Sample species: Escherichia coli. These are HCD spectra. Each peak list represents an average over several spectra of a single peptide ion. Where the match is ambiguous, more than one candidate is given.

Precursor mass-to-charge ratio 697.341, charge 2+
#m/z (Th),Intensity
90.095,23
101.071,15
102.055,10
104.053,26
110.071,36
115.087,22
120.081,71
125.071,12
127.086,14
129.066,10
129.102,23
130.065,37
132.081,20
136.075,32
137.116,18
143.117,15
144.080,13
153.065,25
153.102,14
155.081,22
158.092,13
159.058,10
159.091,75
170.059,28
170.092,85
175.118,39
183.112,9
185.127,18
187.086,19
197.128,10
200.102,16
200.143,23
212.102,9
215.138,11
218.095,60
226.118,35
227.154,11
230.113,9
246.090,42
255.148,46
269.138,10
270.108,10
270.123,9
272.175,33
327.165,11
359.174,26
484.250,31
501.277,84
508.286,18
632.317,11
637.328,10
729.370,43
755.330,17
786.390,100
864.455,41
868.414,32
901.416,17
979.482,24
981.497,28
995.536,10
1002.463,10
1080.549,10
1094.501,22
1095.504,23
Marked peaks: 102.06 -> imm. E; 136.08 -> imm. Y; 158.09 -> y1-NH3; 159.09 -> imm. W; 175.12 -> y1; 272.18 -> a2; 508.29 -> y4; 637.33 -> y5; 864.46 -> y8; 979.48 -> y9; 1094.50 -> y10; 1095.50 -> y10 13C
Top hit: WLDN[Deamidated]GAVEYLGR, probability 99%
From protein: Enterobactin synthase component F (entF, P11454)
Stretches of unproven order: W1-L2, G5-V7, Y9-G11